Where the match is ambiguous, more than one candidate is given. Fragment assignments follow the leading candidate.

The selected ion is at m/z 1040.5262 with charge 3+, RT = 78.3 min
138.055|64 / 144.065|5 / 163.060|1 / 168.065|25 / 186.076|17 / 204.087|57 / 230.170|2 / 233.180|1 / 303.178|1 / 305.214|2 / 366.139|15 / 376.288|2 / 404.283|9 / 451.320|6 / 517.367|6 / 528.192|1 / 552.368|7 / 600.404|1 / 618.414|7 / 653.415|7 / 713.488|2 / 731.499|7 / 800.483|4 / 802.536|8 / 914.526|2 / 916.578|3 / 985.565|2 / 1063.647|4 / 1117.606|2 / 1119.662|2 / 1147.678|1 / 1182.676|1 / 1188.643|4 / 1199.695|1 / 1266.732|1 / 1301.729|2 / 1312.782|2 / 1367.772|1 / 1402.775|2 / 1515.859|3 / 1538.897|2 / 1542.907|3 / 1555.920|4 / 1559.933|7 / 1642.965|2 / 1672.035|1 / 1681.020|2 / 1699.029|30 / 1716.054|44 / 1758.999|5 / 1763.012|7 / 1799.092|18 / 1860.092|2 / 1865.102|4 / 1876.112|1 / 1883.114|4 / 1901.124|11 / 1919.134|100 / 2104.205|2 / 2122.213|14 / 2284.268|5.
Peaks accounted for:
y1 +K[+304.2071]	451.320
y2 +T	552.368
y3 +T	653.415
y4 +F	800.483
y5 +N	914.526
y6 +A	985.565
y8 +TL	1199.695
y9 +L	1312.782
b1 +[+304.2071]-V	404.283
b2 +L	517.367
b3 +T	618.414
b4 +L	731.499
b5 +A	802.536
b6 +N	916.578
b7 +F	1063.647
y8-NH3	1182.676
b3-H2O	600.404
b4-H2O	713.488
b8-NH3	1147.678
a1	376.288
ox HexNAc fragment	138.055
ox HexNAc fragment	144.065
ox HexNAc-2H2O	168.065
ox HexNAc-H2O	186.076
ox HexNAc	204.087
ox HexHexNAc	366.139
ox Hex2HexNAc	528.192
Y0	1716.054
Y1	1919.134
Y2	2122.213
Y3	2284.268
cleaved tag	305.214
Call: [+304.2071]-VLTLANFTTK[+304.2071], glycosylated (about 1404 Da of glycan, composition uncertain), 0.90
Precursor neutral mass: 3118.557 Da

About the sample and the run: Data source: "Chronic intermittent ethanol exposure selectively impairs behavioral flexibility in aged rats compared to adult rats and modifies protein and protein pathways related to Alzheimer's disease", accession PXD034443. Material from Rattus norvegicus was analysed. Enzymatic digestion was performed using trypsin. The data come from Q Exactive HF.